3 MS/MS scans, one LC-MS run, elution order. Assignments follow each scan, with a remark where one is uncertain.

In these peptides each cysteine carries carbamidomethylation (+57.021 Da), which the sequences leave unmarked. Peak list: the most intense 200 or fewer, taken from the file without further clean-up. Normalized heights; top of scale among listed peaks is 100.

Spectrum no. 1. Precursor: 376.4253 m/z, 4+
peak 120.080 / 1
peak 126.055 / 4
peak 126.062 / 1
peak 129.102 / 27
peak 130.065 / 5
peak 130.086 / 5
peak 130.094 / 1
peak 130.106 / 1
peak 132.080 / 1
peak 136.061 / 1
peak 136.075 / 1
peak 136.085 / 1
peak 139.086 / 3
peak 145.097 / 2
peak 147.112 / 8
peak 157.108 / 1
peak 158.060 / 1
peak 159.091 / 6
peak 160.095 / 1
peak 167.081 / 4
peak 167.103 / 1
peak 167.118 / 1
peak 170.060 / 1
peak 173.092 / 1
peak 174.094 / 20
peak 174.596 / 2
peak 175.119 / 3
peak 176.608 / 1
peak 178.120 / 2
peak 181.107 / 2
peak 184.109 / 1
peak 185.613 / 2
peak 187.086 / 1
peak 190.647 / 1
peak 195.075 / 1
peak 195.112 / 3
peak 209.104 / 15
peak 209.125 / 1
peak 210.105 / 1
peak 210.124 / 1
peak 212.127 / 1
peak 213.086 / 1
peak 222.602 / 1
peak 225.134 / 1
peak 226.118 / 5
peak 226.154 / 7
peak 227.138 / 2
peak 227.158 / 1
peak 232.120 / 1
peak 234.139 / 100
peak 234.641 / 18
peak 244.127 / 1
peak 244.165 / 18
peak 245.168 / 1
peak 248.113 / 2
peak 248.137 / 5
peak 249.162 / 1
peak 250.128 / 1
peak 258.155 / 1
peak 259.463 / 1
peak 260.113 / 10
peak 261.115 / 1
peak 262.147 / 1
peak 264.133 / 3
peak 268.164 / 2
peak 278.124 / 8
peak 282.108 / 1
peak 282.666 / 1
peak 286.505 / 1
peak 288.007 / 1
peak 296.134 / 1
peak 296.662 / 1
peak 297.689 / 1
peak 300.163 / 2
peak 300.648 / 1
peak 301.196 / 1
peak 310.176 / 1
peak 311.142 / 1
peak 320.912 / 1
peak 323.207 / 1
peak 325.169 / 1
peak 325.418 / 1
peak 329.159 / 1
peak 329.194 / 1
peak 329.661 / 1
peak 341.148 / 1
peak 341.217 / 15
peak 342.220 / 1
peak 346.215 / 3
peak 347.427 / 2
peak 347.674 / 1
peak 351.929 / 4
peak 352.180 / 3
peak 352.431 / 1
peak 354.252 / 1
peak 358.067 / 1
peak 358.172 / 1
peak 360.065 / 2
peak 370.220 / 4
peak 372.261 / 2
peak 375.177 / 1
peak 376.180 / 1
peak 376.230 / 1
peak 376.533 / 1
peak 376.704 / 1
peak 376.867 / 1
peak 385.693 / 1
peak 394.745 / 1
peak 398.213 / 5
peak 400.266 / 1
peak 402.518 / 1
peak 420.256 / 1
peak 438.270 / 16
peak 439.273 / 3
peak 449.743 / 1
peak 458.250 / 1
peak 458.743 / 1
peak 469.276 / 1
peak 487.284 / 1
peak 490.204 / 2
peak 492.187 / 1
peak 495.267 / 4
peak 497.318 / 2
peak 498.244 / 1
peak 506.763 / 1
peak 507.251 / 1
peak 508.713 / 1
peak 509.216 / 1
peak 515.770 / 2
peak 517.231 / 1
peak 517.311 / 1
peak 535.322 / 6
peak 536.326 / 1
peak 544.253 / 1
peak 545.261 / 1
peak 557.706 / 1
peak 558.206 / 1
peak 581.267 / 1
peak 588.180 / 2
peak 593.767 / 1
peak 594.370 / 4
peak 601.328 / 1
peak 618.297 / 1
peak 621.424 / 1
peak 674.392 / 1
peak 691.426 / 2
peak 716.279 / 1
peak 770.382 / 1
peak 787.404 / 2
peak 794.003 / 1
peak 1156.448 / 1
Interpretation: HAS(ph)PDKWNDKPK (99%)
Mass error: +0.4 ppm
Observed mass: 1501.672 Da
Annotated peaks:
y1-H2O 129.102
y1-NH3 130.086
y1 147.112
Imm-W 159.091
Imm-W isotope 160.095
y3-NH3++ 178.120
a2 181.107
b2 209.104
b2 isotope 210.105
y2-H2O 226.154
y2-NH3 227.138
y2-H2O isotope 227.158
y2 244.165
y2 isotope 245.168
b3-H3PO4 278.124
precursor-H3PO4++++ 351.929
precursor-H3PO4++++ isotope 352.180
precursor-H3PO4++++ 2nd isotope 352.431
int(NDK) 358.172
y3 372.261
y6-NH3++ 385.693
y7-NH3++ 449.743
y7++ 458.250
y4-H2O 469.276
y4 487.284
b5-H3PO4 490.204
y8-H2O++ 506.763
y8-NH3++ 507.251
y8++ 515.770
b9-H3PO4++ 517.231
int(DKWN) 544.253
b9-NH3++ 557.706
b9-NH3++ isotope 558.206
b10-H3PO4++ 581.267
b5 588.180
y5 601.328
b6-H3PO4 618.297
b6 716.279
y6-NH3 770.382
y6 787.404

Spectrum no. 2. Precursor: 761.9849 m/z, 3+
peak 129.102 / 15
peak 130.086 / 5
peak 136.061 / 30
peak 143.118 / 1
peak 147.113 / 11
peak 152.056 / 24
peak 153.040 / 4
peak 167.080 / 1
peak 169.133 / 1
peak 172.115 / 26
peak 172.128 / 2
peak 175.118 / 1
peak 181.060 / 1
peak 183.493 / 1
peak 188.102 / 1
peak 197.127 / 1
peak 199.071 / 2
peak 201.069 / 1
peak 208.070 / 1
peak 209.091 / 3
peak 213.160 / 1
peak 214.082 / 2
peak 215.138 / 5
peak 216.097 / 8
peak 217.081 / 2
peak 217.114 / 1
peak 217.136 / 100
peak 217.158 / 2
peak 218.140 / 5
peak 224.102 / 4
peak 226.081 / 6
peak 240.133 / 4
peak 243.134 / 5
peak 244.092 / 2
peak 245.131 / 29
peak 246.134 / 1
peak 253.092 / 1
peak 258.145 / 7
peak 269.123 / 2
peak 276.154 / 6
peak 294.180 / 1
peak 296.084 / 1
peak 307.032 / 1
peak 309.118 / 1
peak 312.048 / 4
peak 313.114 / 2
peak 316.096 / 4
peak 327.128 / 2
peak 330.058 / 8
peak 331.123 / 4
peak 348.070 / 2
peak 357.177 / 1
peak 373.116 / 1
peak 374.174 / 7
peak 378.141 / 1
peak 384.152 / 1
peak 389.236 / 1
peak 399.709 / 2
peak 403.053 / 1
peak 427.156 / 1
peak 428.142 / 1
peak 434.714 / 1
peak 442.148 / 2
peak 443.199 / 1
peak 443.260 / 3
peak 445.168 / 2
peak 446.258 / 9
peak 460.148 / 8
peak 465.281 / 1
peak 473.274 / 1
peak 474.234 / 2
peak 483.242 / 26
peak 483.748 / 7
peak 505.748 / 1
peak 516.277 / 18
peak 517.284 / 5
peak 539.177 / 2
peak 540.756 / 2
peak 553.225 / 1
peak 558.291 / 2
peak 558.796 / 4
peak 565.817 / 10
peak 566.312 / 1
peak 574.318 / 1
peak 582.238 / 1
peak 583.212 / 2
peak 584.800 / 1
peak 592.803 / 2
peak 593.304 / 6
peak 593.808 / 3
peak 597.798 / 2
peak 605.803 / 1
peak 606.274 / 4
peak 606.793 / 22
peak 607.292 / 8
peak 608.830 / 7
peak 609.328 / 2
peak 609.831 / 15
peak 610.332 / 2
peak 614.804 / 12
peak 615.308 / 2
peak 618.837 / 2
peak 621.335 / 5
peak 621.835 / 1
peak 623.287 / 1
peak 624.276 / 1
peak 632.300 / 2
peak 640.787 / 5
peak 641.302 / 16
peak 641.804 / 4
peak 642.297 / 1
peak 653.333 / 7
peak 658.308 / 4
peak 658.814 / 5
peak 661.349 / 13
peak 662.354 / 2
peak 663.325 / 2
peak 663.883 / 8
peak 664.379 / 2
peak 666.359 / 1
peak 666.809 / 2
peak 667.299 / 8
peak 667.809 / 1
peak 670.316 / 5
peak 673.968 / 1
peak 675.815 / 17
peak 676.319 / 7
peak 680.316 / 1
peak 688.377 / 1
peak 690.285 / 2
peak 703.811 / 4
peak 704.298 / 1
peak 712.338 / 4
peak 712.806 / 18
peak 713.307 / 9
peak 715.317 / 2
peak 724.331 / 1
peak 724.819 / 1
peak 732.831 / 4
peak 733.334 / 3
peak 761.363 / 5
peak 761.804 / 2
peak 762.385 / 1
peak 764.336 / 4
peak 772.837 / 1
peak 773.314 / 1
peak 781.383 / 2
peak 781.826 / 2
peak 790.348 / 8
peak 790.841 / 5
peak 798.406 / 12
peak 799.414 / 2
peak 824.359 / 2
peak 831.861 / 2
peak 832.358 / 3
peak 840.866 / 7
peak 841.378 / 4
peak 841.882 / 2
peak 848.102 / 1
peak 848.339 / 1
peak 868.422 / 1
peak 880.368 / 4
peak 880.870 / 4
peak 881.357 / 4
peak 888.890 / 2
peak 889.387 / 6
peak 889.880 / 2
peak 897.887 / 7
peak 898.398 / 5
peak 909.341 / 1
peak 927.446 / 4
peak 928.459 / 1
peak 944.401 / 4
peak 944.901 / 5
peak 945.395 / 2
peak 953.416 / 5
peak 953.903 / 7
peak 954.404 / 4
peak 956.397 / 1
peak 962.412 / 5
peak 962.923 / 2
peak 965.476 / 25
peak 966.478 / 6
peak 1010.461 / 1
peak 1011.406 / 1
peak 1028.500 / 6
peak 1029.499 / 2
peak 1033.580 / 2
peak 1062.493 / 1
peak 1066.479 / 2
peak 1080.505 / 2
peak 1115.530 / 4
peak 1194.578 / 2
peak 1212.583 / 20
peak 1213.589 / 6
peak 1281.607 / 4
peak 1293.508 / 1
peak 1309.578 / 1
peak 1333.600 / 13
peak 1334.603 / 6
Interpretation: MLENTDNSS(ph)PSTEHSQGLEK (95%)
Mass error: -1.5 ppm
Observed mass: 2282.933 Da
Annotated peaks:
y1-H2O 129.102
y1-NH3 130.086
y1 147.113
a2 217.136
a2 isotope 218.140
b2 245.131
b2 isotope 246.134
y2-H2O 258.145
y2 276.154
int(NTD-H2O) 313.114
int(NTD) 331.123
int(LEN) 357.177
b3 374.174
y3 389.236
y7++ 399.709
int(NTDN) 445.168
y4 446.258
y9-H2O++ 505.748
y5 574.318
y11++ 606.793
y11++ isotope 607.292
y12-H3PO4++ 641.302
y12-H3PO4++ isotope 641.804
y6 661.349
y6 isotope 662.354
y12++ 690.285
b6 704.298
y7-NH3 781.383
y14-H2O++ 781.826
y7 798.406
y7 isotope 799.414
y15++ 848.339
y8 927.446
y18-H2O++ 1011.406
y9 1028.500
y9 isotope 1029.499
y10 1115.530
y11-H2O 1194.578
y11 1212.583
y11 isotope 1213.589
y12-H3PO4 1281.607

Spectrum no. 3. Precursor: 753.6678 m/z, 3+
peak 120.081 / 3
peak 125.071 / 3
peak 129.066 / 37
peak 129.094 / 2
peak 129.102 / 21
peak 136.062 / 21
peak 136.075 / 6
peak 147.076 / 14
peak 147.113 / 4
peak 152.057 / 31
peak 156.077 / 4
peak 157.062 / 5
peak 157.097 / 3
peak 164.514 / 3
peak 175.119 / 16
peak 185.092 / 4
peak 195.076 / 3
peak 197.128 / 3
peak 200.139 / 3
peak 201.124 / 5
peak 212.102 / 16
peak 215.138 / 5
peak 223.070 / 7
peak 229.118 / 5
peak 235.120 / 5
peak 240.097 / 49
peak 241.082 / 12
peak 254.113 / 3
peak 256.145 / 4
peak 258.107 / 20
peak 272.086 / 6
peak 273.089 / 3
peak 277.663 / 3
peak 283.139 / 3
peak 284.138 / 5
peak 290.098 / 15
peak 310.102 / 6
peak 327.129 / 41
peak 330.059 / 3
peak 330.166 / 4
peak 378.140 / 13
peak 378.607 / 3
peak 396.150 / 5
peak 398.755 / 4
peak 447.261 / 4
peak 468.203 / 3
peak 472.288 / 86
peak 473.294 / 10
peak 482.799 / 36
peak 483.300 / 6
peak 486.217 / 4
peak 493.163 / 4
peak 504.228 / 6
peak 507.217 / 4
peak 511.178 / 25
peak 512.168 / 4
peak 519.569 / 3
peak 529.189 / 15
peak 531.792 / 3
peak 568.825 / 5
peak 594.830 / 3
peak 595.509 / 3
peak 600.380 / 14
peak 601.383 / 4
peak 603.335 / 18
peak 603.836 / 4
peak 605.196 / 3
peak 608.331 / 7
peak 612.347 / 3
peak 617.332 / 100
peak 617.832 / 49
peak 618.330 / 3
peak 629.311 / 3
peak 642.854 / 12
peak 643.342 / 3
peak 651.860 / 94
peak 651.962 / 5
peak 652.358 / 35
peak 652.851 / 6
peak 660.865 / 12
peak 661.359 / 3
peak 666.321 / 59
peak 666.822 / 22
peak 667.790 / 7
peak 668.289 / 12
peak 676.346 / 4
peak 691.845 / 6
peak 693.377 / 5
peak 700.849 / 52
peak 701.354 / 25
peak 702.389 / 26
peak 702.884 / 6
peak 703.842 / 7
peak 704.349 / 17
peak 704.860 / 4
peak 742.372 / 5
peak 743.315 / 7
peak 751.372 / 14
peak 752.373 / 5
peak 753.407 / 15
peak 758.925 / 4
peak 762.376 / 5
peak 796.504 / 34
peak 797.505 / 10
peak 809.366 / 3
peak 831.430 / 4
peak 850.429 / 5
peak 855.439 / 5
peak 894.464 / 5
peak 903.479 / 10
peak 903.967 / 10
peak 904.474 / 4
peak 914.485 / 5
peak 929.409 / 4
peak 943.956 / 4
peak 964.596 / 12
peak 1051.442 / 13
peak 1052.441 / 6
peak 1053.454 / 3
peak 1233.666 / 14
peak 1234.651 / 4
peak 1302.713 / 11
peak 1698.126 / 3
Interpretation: EQSSDLT(ph)PSGDVS(ph)PVKPLSR (55%); EQSSDLTPS(ph)GDVS(ph)PVKPLSR (35%)
Same sequence; the site is what is uncertain.
Observed mass: 2257.982 Da
Annotated peaks (best match):
y1 175.119
b2-H2O 240.097
b2-NH3 241.082
b2 258.107
int(SSD-H2O) 272.086
int(SSD) 290.098
b3-H2O 327.129
y7++ 398.755
y4 472.288
y4 isotope 473.294
y9-H3PO4++ 482.799
y9-H3PO4++ isotope 483.300
b5-H2O 529.189
y9++ 531.792
y11-H3PO4++ 568.825
y5 600.380
y5 isotope 601.383
y12-H3PO4++ 612.347
y13-H3PO4++ 660.865
y13-H2O++ 700.849
y13-H2O++ isotope 701.354
b7-H3PO4 743.315
y14-H3PO4++ 751.372
y7 796.504
y7 isotope 797.505
y9-H3PO4 964.596

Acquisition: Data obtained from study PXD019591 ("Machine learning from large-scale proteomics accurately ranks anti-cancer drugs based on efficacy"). Taxonomy: Homo sapiens. Sample conditions: material: cancer cell line. Digestion: trypsin. Acquired on Q Exactive Plus with HCD.